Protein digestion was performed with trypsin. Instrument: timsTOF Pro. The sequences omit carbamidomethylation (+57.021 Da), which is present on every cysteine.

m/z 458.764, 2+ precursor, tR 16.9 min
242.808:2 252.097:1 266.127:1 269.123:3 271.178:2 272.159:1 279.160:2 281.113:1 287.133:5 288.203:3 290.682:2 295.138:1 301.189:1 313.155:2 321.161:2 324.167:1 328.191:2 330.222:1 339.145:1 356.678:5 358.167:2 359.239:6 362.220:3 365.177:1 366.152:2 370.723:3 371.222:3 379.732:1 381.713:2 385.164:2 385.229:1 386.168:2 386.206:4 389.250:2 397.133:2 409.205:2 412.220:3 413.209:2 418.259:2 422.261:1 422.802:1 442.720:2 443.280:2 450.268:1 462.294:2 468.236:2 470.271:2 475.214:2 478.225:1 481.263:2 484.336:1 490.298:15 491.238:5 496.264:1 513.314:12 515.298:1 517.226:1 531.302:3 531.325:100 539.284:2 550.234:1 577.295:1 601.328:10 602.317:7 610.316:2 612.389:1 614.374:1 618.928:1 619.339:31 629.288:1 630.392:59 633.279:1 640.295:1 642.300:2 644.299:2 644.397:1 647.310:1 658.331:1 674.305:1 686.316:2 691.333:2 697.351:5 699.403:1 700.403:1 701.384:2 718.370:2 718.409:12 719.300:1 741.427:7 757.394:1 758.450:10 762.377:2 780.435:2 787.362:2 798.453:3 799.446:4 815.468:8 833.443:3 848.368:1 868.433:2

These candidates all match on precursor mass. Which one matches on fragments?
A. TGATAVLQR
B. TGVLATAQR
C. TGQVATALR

Candidate C.

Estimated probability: 0.99
Fragment assignments:
ion	m/z
b3-H2O	269.123
y2-NH3	271.178
int. VAT	272.159
b3	287.133
y2	288.203
y3	359.239
y7-H2O^2	370.723
y7-NH3^2	371.222
y7^2	379.732
b4	386.206
y5-H2O	513.314
y5	531.325
y6-H2O	612.389
y6	630.392
y7-NH3	741.427
y7	758.450
y8-NH3	798.453
y8	815.468